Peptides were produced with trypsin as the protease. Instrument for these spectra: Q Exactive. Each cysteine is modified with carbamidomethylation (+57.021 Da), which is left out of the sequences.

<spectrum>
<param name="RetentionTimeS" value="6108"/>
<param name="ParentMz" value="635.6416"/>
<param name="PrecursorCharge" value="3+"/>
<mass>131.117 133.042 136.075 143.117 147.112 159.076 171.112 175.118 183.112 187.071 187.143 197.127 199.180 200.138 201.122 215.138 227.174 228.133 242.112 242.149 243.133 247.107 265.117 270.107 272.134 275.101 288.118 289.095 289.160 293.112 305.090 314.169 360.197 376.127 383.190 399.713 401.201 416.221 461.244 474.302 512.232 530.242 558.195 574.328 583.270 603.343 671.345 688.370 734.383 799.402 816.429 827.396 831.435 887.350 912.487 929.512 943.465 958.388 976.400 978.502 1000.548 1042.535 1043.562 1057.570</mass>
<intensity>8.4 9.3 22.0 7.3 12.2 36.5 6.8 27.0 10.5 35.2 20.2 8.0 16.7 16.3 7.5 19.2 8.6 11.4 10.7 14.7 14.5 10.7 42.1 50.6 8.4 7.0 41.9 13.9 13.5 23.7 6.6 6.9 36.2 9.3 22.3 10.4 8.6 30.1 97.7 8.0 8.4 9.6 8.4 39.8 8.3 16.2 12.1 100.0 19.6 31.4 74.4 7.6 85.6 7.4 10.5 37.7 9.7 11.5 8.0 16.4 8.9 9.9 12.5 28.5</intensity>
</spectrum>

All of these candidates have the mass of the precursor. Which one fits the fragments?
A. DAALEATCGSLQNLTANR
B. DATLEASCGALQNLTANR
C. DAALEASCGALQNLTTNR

It's B: DATLEASCGALQNLTANR. Match counts for b and y ions: 10 for A, 15 for B and 3 for C.

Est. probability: 0.99
What each peak is: y1 +R = 175.12; y2 +N = 289.16; y3 +A = 360.20; y4 +T = 461.24; y5 +L = 574.33; y6 +N = 688.37; y7 +Q = 816.43; y8 +L = 929.51; y9 +A = 1000.55; y10 +G = 1057.57; b2 +DA = 187.07; b3 +T = 288.12; b4 +L = 401.20; b5 +E = 530.24; b10 = 976.40; y2-NH3 = 272.13; y6-NH3 = 671.35; y7-NH3 = 799.40; y7-H2O^2 = 399.71; y8-NH3 = 912.49; b3-H2O = 270.11; b4-H2O = 383.19; b5-H2O = 512.23; b6-H2O = 583.27; b9-H2O = 887.35; b10-H2O = 958.39; a2 = 159.08; int. TL-CO = 187.14; int. TL-H2O = 197.13; int. NL-CO = 200.14; int. TL = 215.14; int. NL = 228.13; int. LQ = 242.15; int. LE = 243.13; int. CGA = 289.10; int. SCG = 305.09; int. LEA = 314.17; int. ASCG = 376.13; C(cam) immonium = 133.04
Probably co-isolated: EYFPMEVVTR, 2+, precursor 635.81. Ions: b2 = 293.11; y4 = 474.30; y5 = 603.34; y6 = 734.38; y7 = 831.44; y8 = 978.50